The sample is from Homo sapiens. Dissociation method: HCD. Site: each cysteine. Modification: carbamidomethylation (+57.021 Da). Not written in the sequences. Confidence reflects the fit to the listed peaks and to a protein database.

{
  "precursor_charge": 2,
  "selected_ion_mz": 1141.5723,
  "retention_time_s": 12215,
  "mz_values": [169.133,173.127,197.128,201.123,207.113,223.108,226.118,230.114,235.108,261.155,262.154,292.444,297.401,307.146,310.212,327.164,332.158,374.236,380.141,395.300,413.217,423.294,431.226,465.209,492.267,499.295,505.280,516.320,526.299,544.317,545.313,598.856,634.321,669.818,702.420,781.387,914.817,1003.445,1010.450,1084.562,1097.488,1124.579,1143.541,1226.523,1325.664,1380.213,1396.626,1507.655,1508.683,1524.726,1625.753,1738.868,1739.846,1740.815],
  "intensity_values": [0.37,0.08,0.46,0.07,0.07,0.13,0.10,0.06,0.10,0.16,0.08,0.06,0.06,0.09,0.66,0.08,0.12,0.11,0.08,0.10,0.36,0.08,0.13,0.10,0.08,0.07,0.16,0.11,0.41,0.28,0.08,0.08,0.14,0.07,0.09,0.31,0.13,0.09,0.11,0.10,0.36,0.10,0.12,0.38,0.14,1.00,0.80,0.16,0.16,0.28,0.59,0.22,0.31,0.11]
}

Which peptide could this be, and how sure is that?
SFPVLLTQGLESNDFEMLNK - very high

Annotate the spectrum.
internal PV-CO 169.133
internal PV 197.128
a2 207.113
internal TQ 230.114
b2 235.108
y2 261.155
internal PVL 310.212
b3 332.158
y3 374.236
b4-H2O 413.217
internal PVLL 423.294
b4 431.226
y4 505.280
b5-H2O 526.299
b5 544.317
y5 634.321
y6 781.387
y8 1010.450
y9 1097.488
y10 1226.523
y12 1396.626
y13-NH3 1507.655
y13 1524.726
y14 1625.753

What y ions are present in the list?
y2, y3, y4, y5, y6, y8, y9, y10, y12, y13 and y14.